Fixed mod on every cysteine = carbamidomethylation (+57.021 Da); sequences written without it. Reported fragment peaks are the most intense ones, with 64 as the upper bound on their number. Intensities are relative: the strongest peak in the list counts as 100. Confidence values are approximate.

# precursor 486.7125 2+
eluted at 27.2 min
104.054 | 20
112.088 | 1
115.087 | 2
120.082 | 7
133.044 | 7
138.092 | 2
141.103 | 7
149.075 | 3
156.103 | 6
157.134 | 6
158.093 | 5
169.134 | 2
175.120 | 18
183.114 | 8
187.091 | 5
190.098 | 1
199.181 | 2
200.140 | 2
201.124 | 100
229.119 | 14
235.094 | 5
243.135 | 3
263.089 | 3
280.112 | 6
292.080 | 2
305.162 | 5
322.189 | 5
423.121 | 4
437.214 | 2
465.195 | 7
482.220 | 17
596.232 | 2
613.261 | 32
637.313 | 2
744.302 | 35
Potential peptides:
* DLMMCFR: very high, 99%
Modifications: only the fixed ones
Molecular formula: C40H65N11O11S3
Intensity explained: 82%
Backbone bonds with an ion: 5 of 6
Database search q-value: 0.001
Protein match: Prolargin (PRELP, P51888)
Species: Homo sapiens
Precursor neutral mass: 971.410 Da
Cleavage: one end was not made by the enzyme
Order not fixed by the main ion series: D1-L2
Fragment annotation:
* 104.054 = imm. M
* 112.088 = imm. R-NH3
* 120.082 = imm. F
* 133.044 = imm. C(cam)
* 158.093 = y1-NH3
* 175.120 = y1
* 201.124 = a2
* 229.119 = b2
* 235.094 = MM-CO internal
* 263.089 = MM internal
* 292.080 = MC internal
* 305.162 = y2-NH3
* 322.189 = y2
* 423.121 = MMC internal
* 465.195 = y3-NH3
* 482.220 = y3
* 596.232 = y4-NH3
* 613.261 = y4
* 744.302 = y5

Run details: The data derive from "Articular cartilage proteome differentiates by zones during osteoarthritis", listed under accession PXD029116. Taxonomy: Homo sapiens. Sample details: material: articular cartilage; extract: deep zone. Proteins were subjected to digestion with trypsin. Which instrument? Q Exactive.